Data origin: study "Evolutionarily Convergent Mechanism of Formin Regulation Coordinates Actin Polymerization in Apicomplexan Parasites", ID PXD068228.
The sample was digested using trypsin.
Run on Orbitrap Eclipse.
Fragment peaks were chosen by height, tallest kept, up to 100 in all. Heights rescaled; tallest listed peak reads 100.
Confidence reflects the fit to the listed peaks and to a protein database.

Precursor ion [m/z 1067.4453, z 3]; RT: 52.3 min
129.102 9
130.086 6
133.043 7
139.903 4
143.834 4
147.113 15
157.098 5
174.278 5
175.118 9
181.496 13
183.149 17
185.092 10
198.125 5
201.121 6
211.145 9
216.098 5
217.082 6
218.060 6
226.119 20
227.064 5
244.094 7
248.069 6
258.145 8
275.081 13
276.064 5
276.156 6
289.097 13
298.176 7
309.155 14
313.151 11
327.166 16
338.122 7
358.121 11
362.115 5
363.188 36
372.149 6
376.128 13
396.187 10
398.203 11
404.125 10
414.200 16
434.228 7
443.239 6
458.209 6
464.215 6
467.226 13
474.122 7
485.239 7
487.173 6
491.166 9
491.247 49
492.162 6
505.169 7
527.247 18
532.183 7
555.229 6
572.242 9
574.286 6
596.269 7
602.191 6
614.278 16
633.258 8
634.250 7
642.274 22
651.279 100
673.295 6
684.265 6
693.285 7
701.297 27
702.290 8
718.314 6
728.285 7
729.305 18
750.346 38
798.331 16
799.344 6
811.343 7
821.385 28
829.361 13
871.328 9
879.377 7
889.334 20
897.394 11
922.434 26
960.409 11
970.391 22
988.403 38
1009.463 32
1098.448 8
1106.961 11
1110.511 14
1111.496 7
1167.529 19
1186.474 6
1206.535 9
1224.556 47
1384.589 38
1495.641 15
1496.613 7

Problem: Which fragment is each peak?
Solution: 147.113 -> y1 +K | 276.156 -> y2 +E | 363.188 -> y3 +S | 434.228 -> y4 +A | 491.247 -> y5 +G | 651.279 -> y6 +C[+57.0215] | 750.346 -> y7 +V | 821.385 -> y8 +A | 922.434 -> y9 +T | 1009.463 -> y10 +S | 1110.511 -> y11 +T | 1167.529 -> y12 +G | 1224.556 -> y13 +G | 1384.589 -> y14 +C[+57.0215] | 1106.961 -> y21++ | 185.092 -> b2 +SP | 313.151 -> b3 +Q | 414.200 -> b4 +T | 485.239 -> b5 +A | 614.278 -> b6 +E | 729.305 -> b7 +D | 889.334 -> b8 +C[+57.0215] | 988.403 -> b9 +V | 129.102 -> y1-H2O | 130.086 -> y1-NH3 | 258.145 -> y2-H2O | 633.258 -> y6-H2O | 634.250 -> y6-NH3 | 1206.535 -> y13-H2O | 1098.448 -> y21-NH3++ | 396.187 -> b4-H2O | 467.226 -> b5-H2O | 596.269 -> b6-H2O | 871.328 -> b8-H2O | 970.391 -> b9-H2O | 157.098 -> a2 | 960.409 -> a9 | 183.149 -> internal-PL-CO | 198.125 -> internal-PQ-CO | 211.145 -> internal-PL | 216.098 -> internal-GGT | 217.082 -> internal-SE | 218.060 -> internal-C[+57.0215]G | 226.119 -> internal-PQ | 244.094 -> internal-NE | 248.069 -> internal-SC[+57.0215] | 275.081 -> internal-C[+57.0215]N | 276.064 -> internal-DC[+57.0215] | 289.097 -> internal-QC[+57.0215] | 298.176 -> internal-PLS | 309.155 -> internal-PQT-H2O | 327.166 -> internal-PQT | 362.115 -> internal-SC[+57.0215]N | 376.128 -> internal-C[+57.0215]GGT | 398.203 -> internal-PQTA | 404.125 -> internal-C[+57.0215]NE | 458.209 -> internal-PLSC[+57.0215] | 527.247 -> internal-PQTAE | 532.183 -> internal-C[+57.0215]NEQ | 642.274 -> internal-PQTAED | 701.297 -> internal-PLSC[+57.0215]NE | 133.043 -> Imm-C(cam)

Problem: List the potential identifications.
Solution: {"SPQTAEDC[+57.0215]VPLSC[+57.0215]NEQC[+57.0215]GGTSTAVC[+57.0215]GASEK": "99%"}

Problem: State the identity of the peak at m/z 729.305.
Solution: Ion b7 is the peak at m/z 729.305: the first 7 residues (SPQTAED), charge 1+.

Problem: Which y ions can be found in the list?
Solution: y1, y2, y3, y4, y5, y6, y7, y8, y9, y10, y11, y12, y13, y14 and y21.

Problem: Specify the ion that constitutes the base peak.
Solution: m/z 651.279, ion y6, the last 6 residues (CGASEK), charge 1+.

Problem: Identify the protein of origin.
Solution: Uncharacterized protein (TGME49_225690, S8G5U5), residues 558 to 587.